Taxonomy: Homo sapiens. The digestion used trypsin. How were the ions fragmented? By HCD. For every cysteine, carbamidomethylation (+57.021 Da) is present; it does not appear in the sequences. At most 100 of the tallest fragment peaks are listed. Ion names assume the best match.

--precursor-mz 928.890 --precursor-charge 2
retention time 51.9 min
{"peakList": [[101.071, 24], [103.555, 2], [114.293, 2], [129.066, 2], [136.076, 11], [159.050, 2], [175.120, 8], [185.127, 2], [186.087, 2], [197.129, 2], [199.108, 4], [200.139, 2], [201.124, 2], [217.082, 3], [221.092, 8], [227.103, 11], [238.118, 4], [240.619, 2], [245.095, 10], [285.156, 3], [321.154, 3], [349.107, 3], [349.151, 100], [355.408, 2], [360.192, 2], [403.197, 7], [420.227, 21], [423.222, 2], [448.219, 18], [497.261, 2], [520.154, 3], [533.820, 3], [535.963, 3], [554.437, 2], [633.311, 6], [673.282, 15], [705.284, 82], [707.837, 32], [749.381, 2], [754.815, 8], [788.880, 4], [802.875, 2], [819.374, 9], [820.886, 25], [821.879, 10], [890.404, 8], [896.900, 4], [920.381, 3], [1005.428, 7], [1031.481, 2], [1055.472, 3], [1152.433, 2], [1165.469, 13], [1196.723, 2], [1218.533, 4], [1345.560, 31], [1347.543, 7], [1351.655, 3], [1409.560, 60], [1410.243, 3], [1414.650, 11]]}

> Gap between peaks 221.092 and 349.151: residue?
The gap equals 128.059 and corresponds to glutamine (Q), which has a residue mass of 128.059.

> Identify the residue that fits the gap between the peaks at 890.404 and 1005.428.
The match is aspartate (D): gap 115.024, residue mass 115.027.

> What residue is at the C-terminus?
Arginine, written R.

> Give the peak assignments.
175.120 [y_1 +R], 633.311 [y_5], 819.374 [y_7 +GE], 890.404 [y_8 +A], 1005.428 [y_9 +D], 1165.469 [y_10 +C], 1409.560 [y_12 +PM(+15.99)], 705.284 [y_12++], 754.815 [y_13++ +V], 221.092 [b_2 +YG], 349.151 [b_3 +Q], 448.219 [b_4 +V], 1345.560 [y_12-CH4SO], 673.282 [y_12-CH4SO++], 321.154 [a_3], 420.227 [a_4], 920.381 [precursor-NH3++], 129.066 [int. AG], 186.087 [int. GQ], 197.129 [int. VP], 245.095 [int. PM(+15.99)], 285.156 [int. GQV], 520.154 [int. PM(+15.99)CD], 101.071 [Imm-Q], 136.076 [Imm-Y]

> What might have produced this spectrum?
1) YGQVPM(+15.99)CDAGEQCAVR [confident, 99%]

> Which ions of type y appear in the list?
y1, y5, y7, y8, y9, y10, y12 and y13.

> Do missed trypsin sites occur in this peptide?
The peptide contains none.

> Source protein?
Cocaine- and amphetamine-regulated transcript protein (CARTPT, Q16568), residues 76 to 91.